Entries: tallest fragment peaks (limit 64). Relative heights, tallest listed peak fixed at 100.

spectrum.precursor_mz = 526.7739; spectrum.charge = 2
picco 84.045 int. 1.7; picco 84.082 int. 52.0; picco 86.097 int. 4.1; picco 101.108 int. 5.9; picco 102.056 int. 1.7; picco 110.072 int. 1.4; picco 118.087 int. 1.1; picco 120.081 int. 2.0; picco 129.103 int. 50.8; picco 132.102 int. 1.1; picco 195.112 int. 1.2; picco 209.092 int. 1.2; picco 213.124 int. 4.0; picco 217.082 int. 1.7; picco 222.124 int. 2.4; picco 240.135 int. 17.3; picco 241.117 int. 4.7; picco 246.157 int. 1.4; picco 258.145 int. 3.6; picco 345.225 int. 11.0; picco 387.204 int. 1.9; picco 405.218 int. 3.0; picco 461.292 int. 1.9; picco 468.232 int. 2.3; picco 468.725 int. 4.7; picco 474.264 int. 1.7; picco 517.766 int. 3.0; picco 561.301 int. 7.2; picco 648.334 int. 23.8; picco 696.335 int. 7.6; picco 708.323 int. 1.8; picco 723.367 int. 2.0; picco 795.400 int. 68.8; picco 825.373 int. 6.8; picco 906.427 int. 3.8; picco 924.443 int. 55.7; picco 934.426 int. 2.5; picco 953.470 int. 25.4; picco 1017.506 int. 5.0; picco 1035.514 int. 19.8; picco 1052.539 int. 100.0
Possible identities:
* KEFSSEARV - near certain, 99%
Modifications: none; Formula: C45H73N13O16; Calculated monoisotopic mass: 1051.5298 Da; Intensity explained: 72%; Bond coverage: 7 of 8; Species: Homo sapiens
Ion assignments: p+ = 1052.539; y7+ = 795.400; y8+ = 924.443; immonium K-NH3 = 84.082; y6+ = 648.334; b2-H2O+ = 240.135; y3+ = 345.225; y5+ = 561.301; a1+ = 101.108; b2-NH3+ = 241.117; y8-H2O+ = 906.427; b2+ = 258.145; p-H2O++ = 517.766; b3+ = 405.218; b8++ = 468.232; immonium F = 120.081; b3-H2O+ = 387.204; b6+ = 708.323; int SE = 217.082; immonium E-H2O = 84.045; y4+ = 474.264; immonium E = 102.056; y1+ = 118.087

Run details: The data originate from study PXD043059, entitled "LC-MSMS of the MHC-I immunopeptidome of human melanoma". Organism of origin: Homo sapiens. No digest: the peptides were measured without adding a protease. The instrument used was orbitrap.